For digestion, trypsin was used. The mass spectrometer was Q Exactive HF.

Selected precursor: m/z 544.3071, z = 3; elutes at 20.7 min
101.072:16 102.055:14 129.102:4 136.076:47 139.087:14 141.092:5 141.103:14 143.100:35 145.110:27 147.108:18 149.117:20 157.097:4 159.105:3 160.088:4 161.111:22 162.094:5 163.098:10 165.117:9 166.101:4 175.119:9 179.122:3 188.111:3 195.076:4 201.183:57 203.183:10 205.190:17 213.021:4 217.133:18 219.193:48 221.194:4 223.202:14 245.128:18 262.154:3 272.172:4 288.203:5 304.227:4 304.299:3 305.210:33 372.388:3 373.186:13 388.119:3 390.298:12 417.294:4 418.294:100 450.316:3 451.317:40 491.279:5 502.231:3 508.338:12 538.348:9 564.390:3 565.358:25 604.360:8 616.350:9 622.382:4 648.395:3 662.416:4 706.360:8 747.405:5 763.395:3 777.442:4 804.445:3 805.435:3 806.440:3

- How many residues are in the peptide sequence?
  9 residues in total.

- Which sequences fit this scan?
  [iTRAQ8plex]-IPFQEM[Oxidation]GGK[iTRAQ8plex]
Conf.: 0.95
Alternatives: none close

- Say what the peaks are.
  - imm Q, 101.072
- imm E, 102.055
- cleaved tag, 305.210
- internal PFQ, 373.186
- a1, 390.298
- b1, 418.294
- y1, 451.317
- internal PFQE, 502.231
- y2, 508.338
- y3, 565.358
- y4-CH4SO, 648.395
- b3, 662.416
- y5-CH4SO, 777.442

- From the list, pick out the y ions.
  y1, y2 and y3.

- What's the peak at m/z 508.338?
  m/z 508.338 represents y2, namely the last 2 residues (GK), charge 1+.

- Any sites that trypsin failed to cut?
  Missed sites: 0.

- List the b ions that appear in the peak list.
  b1 and b3.